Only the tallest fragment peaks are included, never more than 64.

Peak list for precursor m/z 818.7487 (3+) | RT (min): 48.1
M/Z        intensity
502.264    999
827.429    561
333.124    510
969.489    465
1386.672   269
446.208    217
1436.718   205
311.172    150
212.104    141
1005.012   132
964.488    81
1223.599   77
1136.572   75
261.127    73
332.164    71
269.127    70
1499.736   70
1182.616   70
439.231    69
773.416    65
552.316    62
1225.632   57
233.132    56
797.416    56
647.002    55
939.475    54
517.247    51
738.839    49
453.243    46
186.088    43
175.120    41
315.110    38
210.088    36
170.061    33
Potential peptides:
- NAM(ox)LAPNVQLYSATHPIDPTER, probability 99%
PTMs: oxidation on M3 | Molecular formula: C106H168N30O35S | Calculated mass: 2453.2009 Da | Cleavages seen: 11 of 21 | Protein match: Putative acetyltransferase DDB_G0275913 (DDB_G0275913, Q552S7) | Position in protein: 101-122
Peak annotations:
m/z 175.120: y1
m/z 186.088: b2
m/z 212.104: int(PN)
m/z 233.132: int(M(ox)L-CO)
m/z 261.127: int(M(ox)L)
m/z 269.127: b3-CH4SO
m/z 311.172: int(PNV)
m/z 315.110: b3-H2O
m/z 332.164: int(AM(ox)L)
m/z 333.124: b3
m/z 439.231: int(PNVQ)
m/z 446.208: b4
m/z 502.264: y4
m/z 517.247: b5
m/z 552.316: int(PNVQL)
m/z 797.416: parent-CH4SO+++
m/z 827.429: y7
m/z 964.488: y8
m/z 969.489: y17++
m/z 1005.012: y18++
m/z 1136.572: y10
m/z 1223.599: y11
m/z 1386.672: y12

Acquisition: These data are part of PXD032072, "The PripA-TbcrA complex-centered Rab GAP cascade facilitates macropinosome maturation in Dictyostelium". Sample organism: Dictyostelium discoideum. Digested with trypsin. MS2 spectra: HCD, acquired on Q Exactive.